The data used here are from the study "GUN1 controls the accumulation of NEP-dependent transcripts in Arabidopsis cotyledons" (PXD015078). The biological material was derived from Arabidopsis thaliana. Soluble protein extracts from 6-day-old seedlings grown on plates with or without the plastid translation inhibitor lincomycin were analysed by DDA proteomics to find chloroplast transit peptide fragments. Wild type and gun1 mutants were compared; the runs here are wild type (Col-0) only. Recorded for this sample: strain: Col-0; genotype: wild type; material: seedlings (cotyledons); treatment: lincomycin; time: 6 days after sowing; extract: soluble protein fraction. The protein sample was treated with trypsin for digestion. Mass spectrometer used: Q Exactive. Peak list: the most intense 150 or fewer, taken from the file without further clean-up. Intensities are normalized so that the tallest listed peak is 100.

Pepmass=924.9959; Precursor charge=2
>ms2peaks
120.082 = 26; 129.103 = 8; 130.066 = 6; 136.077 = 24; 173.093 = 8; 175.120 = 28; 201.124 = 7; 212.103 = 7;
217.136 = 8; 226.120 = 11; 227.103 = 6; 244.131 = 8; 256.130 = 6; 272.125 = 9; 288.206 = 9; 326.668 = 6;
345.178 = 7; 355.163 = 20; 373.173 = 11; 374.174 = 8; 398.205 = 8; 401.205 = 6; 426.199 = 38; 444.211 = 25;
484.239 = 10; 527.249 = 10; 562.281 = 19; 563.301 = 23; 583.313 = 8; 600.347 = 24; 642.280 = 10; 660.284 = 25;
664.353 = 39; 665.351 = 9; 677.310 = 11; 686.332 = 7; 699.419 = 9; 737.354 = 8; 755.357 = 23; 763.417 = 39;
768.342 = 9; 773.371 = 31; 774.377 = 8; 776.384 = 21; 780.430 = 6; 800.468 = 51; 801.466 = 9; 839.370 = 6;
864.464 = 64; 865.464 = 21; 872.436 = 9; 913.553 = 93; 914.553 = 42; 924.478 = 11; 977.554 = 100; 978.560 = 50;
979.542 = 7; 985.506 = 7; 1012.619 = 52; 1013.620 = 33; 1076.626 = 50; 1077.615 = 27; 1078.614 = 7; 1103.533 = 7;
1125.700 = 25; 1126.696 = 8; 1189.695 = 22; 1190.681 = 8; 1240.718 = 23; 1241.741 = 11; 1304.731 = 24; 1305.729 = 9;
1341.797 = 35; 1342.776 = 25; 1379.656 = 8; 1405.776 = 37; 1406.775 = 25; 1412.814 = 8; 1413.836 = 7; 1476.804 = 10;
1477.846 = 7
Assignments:
y1 +R	175.120
y2 +L	288.206
y4 +QM[+15.9949]	563.301
y5 +T	664.353
y6 +V	763.417
y7 +T	864.464
y8 +L	977.554
y9 +V	1076.626
y10 +L	1189.695
y11 +D	1304.731
y12 +T	1405.776
y13 +A	1476.804
b3 +N[+0.9840]GV	272.125
b4 +T	373.173
b5 +A	444.211
b7 +TD	660.284
b8 +L	773.371
b9 +V	872.436
y5-CH4SO	600.347
y6-CH4SO	699.419
y7-CH4SO	800.468
y8-CH4SO	913.553
y9-CH4SO	1012.619
y10-CH4SO	1125.700
y13-CH4SO	1412.814
y14-H2O++	780.430
b4-H2O	355.163
b5-H2O	426.199
b6-H2O	527.249
b7-H2O	642.280
b8-H2O	755.357
a3	244.131
a4	345.178
internal TA	173.093
internal VT	201.124
internal ATDL	401.205
y5 13C	665.351
b8 13C	774.377
y7-CH4SO 13C	801.466
y7 13C	865.464
y8-CH4SO 13C	914.553
y8 13C	978.560
y9-CH4SO 13C	1013.620
y10-CH4SO 13C	1126.696
y11 13C	1305.729
y12 13C	1406.775
Sequence: N[+0.9840]GVTATDLVLTVTQM[+15.9949]LR
Probability: 99%
Molecular formula: C78H137N21O28S
Calculated monoisotopic mass: 1847.9663 Da
Precursor error: +5.9 ppm
Explained intensity: 74%
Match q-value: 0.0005
Neutral mass: 1847.977 Da